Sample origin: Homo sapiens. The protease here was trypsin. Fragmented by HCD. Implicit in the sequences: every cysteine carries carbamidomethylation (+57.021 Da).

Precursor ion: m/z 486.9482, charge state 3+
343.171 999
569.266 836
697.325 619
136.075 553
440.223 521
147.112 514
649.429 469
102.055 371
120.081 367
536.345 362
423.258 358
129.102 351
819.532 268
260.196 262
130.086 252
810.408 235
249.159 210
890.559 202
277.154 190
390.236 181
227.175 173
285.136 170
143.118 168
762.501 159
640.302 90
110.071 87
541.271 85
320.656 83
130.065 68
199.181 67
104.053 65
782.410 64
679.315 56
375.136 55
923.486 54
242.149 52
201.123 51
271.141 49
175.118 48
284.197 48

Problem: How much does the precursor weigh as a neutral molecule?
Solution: 1457.823 Da, found by subtracting 1.00728 from the m/z and multiplying the difference by 3.

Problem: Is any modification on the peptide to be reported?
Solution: No, none.

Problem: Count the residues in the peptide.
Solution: It contains 13 residues.

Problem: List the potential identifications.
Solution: RADPEAGLLLYLK
Probability: 99%

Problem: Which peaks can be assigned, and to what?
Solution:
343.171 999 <b3>
569.266 836 <b5>
697.325 619 <b7>
136.075 553 <immonium Y>
440.223 521 <b4>
147.112 514 <y1>
649.429 469 <y5>
102.055 371 <immonium E>
120.081 367 <?>
536.345 362 <y4>
423.258 358 <y3>
129.102 351 <y1-H2O>
819.532 268 <y7>
260.196 262 <y2>
130.086 252 <y1-NH3>
810.408 235 <b8>
249.159 210 <int. LY-CO>
890.559 202 <?>
277.154 190 <int. LY>
390.236 181 <int. LLY>
227.175 173 <int. LL>
285.136 170 <b5^2+>
143.118 168 <?>
762.501 159 <?>
640.302 90 <b6>
110.071 87 <?>
541.271 85 <a5>
320.656 83 <b6^2+>
130.065 68 <?>
199.181 67 <int. LL-CO>
104.053 65 <?>
782.410 64 <a8>
679.315 56 <b7-H2O>
375.136 55 <?>
923.486 54 <b9>
242.149 52 <int. AGL>
201.123 51 <?>
271.141 49 <?>
175.118 48 <?>
284.197 48 <int. GLL>

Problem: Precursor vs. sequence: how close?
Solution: Error -1.0 ppm vs. calculated m/z 486.9487.

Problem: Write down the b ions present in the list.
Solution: b3, b4, b5, b6, b7, b8 and b9.

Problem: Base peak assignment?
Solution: Identity of m/z 343.171: b3 - the first 3 residues (RAD), charge 1+.